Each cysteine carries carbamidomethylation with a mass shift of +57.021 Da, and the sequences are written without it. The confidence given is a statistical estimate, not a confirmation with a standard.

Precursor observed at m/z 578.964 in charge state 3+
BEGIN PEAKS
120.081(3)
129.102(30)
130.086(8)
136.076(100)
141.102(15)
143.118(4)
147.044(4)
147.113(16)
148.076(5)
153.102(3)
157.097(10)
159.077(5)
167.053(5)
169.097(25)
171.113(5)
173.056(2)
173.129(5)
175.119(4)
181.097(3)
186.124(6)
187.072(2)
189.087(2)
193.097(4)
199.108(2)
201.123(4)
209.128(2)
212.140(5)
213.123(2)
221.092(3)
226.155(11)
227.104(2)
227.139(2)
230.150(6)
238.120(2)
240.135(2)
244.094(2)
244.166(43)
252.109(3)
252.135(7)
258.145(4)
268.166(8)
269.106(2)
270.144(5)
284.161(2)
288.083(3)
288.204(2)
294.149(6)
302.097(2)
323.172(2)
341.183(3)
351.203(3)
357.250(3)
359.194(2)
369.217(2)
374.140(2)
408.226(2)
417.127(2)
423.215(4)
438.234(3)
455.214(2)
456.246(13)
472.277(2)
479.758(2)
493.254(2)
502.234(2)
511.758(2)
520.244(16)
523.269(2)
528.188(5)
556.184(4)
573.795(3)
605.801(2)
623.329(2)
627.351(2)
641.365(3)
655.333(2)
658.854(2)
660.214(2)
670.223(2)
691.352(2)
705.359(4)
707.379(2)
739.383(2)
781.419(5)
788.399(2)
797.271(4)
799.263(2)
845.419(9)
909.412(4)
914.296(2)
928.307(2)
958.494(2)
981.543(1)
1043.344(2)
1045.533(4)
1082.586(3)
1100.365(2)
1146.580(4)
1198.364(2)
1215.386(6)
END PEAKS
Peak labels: [(129.102, "a2"), (130.086, "y1-NH3"), (147.113, "y1"), (157.097, "b2"), (230.150, "a3"), (240.135, "b3-H2O"), (252.109, "y4-NH3++"), (252.135, "int(TPA-H2O)"), (258.145, "b3"), (268.166, "int(PAV)"), (270.144, "int(TPA)"), (294.149, "y2"), (359.194, "y3-CH4SO"), (374.140, "int(PEM[+15.9949])"), (408.226, "b5-H2O"), (423.215, "y8-CH4SO++"), (455.214, "y8++"), (456.246, "y4-CH4SO"), (479.758, "y9-CH4SO++"), (493.254, "y14+++"), (502.234, "y4-H2O"), (511.758, "y9++"), (520.244, "y4"), (573.795, "y11-CH4SO++"), (605.801, "y11++"), (623.329, "y12-CH4SO++"), (641.365, "y6-CH4SO"), (655.333, "y12++"), (705.359, "y6"), (707.379, "y14-CH4SO++"), (739.383, "y14++"), (788.399, "y7-CH4SO"), (845.419, "y8-CH4SO"), (909.412, "y8"), (1045.533, "y10-CH4SO"), (1146.580, "y11-CH4SO")]
Match: VGTPAVTSLGM[+15.9949]GKPEM[+15.9949]K (almost certain)
Modified residues: oxidation on M11 and oxidation on M16 | Chemical formula: C73H127N19O25S2 | Intensity explained: 35% | Cleavages seen: 10 of 16 | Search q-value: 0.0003 | Source protein: Serine hydroxymethyltransferase (glyA, Q73JA7) | Location: 425-441 | Organism: Treponema denticola

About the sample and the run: The sample under study is from Treponema denticola ATCC 35405. Recorded for this sample: strain: ATCC 35405. Proteins were cut into peptides with trypsin. Fragmentation by HCD; spectra measured on Q Exactive.